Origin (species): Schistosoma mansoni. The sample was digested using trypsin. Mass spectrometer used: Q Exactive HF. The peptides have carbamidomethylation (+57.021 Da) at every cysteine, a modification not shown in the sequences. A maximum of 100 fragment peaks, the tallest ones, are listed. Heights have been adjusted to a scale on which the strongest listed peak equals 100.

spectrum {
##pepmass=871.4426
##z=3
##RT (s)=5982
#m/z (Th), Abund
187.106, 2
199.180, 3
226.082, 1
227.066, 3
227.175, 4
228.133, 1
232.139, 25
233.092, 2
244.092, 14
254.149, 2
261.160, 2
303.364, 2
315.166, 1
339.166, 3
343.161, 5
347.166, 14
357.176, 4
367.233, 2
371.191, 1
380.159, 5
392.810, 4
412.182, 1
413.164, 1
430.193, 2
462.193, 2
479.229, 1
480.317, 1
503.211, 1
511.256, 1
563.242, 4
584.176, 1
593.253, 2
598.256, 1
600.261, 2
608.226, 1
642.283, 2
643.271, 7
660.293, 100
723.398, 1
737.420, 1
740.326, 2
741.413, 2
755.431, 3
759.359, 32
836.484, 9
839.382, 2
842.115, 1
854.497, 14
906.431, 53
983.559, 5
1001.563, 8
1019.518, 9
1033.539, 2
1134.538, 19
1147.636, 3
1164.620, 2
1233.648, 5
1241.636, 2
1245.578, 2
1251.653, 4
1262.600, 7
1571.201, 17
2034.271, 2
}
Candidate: LLGTIEQVFYSVQDLFVPTDDGR
Match confidence: secure
Close rivals: -
Chemical formula: C119H182N28O38
Error: -4.2 ppm
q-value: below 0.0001
Protein: Rab GDP dissociation inhibitor (G4VC26)
Location: 376-398
Neutral mass: 2611.306 Da
Residues the ladder does not order: G3-Q7, G22-R23
Marked peaks:
187.106  internal-SV
199.180  a2
227.175  b2
228.133  internal-QV
232.139  y2
244.092  internal-QD
261.160  internal-LF
315.166  internal-SVQ
339.166  internal-EQV-H2O
343.161  internal-VQD
347.166  y3
357.176  internal-EQV
367.233  b4-H2O
371.191  internal-IEQ
430.193  internal-SVQD
462.193  y4
480.317  b5-H2O
563.242  y5
642.283  y6-H2O
643.271  y6-NH3
660.293  y6
737.420  b7-H2O
755.431  b7
759.359  y7
836.484  b8-H2O
854.497  b8
906.431  y8
983.559  b9-H2O
1001.563  b9
1019.518  y9
1134.538  y10
1164.620  b10
1233.648  b11-H2O
1245.578  y11-NH3
1251.653  b11
1262.600  y11